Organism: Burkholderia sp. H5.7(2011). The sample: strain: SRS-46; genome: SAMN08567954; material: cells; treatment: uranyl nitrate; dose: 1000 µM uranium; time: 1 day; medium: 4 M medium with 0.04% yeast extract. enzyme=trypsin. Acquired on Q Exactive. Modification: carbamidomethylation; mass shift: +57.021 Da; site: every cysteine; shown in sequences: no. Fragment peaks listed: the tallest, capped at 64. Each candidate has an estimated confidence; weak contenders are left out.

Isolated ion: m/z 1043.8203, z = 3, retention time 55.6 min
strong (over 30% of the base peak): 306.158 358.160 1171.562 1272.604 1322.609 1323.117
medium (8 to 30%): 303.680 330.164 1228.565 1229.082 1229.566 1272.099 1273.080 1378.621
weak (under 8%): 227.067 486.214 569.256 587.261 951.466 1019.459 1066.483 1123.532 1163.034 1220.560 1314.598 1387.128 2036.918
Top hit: (+42.01)-SDLQTSNPNTESFAALFEESLTRQDMR
Posterior probability: 60%
Other possibilities: none close
Precursor neutral mass: 3128.439 Da
What each peak is:
227.067,b2-H2O
306.158,y2
330.164,a3
358.160,b3
486.214,b4
569.256,b5-H2O
587.261,b5
1163.034,y20-NH3++
1171.562,y20++
1228.565,y21++
1272.099,y22++
1272.604,y22++ M+1
1322.609,y23++
1323.117,y23++ M+1